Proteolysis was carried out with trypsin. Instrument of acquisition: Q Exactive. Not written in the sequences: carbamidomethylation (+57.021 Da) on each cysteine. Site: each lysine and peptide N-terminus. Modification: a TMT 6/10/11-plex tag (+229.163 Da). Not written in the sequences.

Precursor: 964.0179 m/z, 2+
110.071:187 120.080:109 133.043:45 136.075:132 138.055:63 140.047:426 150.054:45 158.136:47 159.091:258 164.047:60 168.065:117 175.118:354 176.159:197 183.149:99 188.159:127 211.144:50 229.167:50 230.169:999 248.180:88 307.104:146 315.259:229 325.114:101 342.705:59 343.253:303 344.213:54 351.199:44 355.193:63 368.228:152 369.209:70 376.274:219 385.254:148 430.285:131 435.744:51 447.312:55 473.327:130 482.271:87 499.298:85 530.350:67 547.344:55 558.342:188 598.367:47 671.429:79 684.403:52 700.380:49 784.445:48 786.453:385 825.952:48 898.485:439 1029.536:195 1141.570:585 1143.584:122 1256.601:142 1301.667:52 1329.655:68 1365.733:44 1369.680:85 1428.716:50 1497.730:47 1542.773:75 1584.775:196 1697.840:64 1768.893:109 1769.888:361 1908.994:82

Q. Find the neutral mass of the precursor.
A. 1926.021 Da, from (m/z − 1.00728) × 2.

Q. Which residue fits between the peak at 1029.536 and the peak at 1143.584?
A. The residue mass of asparagine (N) is 114.043, which matches the gap of 114.048.

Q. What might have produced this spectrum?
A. LSQLDGADNWVNPIR (secure)

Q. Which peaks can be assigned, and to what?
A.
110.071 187 ?
120.080 109 ?
133.043 45 ?
136.075 132 ?
138.055 63 ?
140.047 426 ?
150.054 45 ?
158.136 47 ?
159.091 258 imm W
164.047 60 ?
168.065 117 ?
175.118 354 y1
176.159 197 ?
183.149 99 PI-CO internal
188.159 127 ?
211.144 50 PI internal
229.167 50 ?
230.169 999 tag ion
248.180 88 ?
307.104 146 ?
315.259 229 a1
325.114 101 ?
342.705 59 ?
343.253 303 b1
344.213 54 ?
351.199 44 ?
355.193 63 ?
368.228 152 y3-NH3
369.209 70 ?
376.274 219 ?
385.254 148 y3
430.285 131 b2
435.744 51 ?
447.312 55 ?
473.327 130 ?
482.271 87 y4-NH3
499.298 85 y4
530.350 67 a3
547.344 55 ?
558.342 188 b3
598.367 47 y5
671.429 79 b4
684.403 52 ?
700.380 49 ?
784.445 48 y6
786.453 385 b5
825.952 48 ?
898.485 439 y7
1029.536 195 b8
1141.570 585 y10
1143.584 122 b9
1256.601 142 y11
1301.667 52 a10
1329.655 68 b10
1365.733 44 ?
1369.680 85 y12
1428.716 50 b11
1497.730 47 y13
1542.773 75 b12
1584.775 196 y14
1697.840 64 ?
1768.893 109 ?
1769.888 361 ?
1908.994 82 ?

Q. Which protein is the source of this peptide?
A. FAD-binding FR-type domain-containing protein (NEMVEDRAFT_v1g113989, A7SD95), residues 133 to 147.

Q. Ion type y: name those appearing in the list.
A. y1, y3, y4, y5, y6, y7, y10, y11, y12, y13 and y14.